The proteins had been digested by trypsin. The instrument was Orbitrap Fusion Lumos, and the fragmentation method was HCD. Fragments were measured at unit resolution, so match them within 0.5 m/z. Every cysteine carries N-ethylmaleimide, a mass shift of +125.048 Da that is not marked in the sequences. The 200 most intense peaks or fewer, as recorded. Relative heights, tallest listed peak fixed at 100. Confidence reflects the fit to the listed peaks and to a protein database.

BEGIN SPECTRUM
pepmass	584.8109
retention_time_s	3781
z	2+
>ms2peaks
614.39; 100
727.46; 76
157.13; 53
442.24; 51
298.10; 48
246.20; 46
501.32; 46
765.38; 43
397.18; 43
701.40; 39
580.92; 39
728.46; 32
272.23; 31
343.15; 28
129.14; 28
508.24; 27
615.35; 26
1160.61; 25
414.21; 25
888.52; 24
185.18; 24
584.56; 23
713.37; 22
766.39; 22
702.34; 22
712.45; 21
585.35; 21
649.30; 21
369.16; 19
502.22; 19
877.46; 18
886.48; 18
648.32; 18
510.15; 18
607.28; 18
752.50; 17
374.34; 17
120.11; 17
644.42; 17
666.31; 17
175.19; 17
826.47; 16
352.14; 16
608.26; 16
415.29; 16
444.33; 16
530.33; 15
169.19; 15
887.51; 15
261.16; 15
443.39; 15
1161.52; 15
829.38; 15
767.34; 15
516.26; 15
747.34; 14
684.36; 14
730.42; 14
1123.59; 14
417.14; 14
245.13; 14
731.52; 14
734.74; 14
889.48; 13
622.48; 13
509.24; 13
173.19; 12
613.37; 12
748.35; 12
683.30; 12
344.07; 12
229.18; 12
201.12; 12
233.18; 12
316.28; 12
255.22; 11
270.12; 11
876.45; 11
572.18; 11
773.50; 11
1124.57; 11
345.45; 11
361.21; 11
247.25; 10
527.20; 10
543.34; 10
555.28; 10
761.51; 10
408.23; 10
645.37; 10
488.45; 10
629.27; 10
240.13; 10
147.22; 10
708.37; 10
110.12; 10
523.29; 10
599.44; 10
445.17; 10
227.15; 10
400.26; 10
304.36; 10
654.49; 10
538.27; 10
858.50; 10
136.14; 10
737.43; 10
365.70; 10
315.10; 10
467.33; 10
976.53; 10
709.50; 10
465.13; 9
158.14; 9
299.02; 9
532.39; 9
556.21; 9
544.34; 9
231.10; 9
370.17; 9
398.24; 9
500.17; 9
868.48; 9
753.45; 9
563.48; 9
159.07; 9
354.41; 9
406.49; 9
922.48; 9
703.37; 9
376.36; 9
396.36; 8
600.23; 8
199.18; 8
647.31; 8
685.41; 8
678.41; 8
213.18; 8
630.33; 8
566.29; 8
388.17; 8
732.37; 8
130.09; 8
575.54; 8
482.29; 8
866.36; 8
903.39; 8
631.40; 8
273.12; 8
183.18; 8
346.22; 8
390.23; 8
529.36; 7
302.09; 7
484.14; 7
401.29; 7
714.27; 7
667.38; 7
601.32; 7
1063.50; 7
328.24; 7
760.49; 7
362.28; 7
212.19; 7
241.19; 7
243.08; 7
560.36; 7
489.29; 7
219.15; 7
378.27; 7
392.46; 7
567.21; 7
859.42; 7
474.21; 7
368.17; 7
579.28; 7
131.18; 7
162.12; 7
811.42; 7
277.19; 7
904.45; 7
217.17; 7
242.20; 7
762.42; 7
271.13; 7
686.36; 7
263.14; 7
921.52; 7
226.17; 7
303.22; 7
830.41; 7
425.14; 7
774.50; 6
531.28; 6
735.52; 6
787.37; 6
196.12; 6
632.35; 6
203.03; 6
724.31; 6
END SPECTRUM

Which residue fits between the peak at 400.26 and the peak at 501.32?
With a residue mass of 101.05, threonine (T) matches the gap of 101.06.

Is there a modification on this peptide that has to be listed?
No, none.

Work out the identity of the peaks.
175.19  y1 +R
272.23  y2 +P
400.26  y3 +Q
501.32  y4 +T
614.39  y5 +I
727.46  y6 +I
826.47  y7 +V
343.15  b2 +CN
442.24  b3 +V
555.28  b4 +I
157.13  y1-H2O
255.22  y2-NH3
425.14  b3-NH3
538.27  b4-NH3
976.53  b8-H2O
201.12  a1
315.10  a2
414.21  a3
443.39  b3 13C
502.22  y4 13C
615.35  y5 13C
728.46  y6 13C

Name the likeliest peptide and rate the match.
- CNVIITQPR | confident

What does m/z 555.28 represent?
At m/z 555.28: b4, corresponding to the first 4 residues (CNVI), charge 1+.

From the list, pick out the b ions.
b2, b3 and b4.